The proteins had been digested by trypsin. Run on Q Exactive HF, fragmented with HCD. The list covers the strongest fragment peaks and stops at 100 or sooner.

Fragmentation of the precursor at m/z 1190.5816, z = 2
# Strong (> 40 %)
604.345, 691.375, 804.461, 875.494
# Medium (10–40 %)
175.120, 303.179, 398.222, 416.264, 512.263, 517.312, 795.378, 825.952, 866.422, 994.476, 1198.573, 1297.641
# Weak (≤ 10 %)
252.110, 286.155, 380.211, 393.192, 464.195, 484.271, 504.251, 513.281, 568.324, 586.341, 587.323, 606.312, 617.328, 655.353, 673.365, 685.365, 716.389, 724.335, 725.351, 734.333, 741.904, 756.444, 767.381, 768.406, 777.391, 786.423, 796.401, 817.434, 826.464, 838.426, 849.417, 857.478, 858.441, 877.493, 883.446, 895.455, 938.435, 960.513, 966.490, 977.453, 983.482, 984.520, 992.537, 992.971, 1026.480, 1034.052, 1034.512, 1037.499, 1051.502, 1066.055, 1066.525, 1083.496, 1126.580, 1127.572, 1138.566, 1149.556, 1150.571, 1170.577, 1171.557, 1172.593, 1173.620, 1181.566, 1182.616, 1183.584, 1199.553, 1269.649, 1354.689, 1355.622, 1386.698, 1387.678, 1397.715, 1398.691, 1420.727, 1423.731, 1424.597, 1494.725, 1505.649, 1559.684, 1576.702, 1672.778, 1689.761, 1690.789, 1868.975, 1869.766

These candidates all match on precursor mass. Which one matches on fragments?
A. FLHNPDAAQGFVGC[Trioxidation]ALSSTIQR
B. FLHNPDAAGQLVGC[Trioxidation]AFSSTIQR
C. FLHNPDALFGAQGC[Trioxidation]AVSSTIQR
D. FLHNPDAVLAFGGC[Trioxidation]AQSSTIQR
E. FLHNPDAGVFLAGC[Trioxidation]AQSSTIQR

Candidate A, FLHNPDAAQGFVGC[Trioxidation]ALSSTIQR. Matching the b and y ions to the spectrum gives 22 for A, 14 for B, 12 for C, 11 for D and 12 for E.

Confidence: 90%
Assigned peaks:
* 691.38 = y6
* 604.35 = y5
* 804.46 = y7
* 875.49 = y8
* 303.18 = y2
* 517.31 = y4
* 512.26 = b4
* 416.26 = y3
* 994.48 = b9
* 175.12 = y1
* 866.42 = b8
* 1297.64 = b12
* 398.22 = b3
* 1198.57 = b11
* 795.38 = b7
* 252.11 = internal-HN
* 1051.50 = b10
* 724.34 = b6
* 673.37 = y6-H2O
* 1576.70 = b15
* 1026.48 = y9
* 1083.50 = y10
* 1181.57 = prec-H2O++
* 1689.76 = b16
* 286.16 = y2-NH3
* 484.27 = a4
* 380.21 = b3-H2O
* 838.43 = a8
* 587.32 = y5-NH3
* 1505.65 = b14
* 1559.68 = b15-NH3
* 1170.58 = a11
* 977.45 = b9-NH3
* 1269.65 = a12
* 586.34 = y5-H2O
* 857.48 = y8-H2O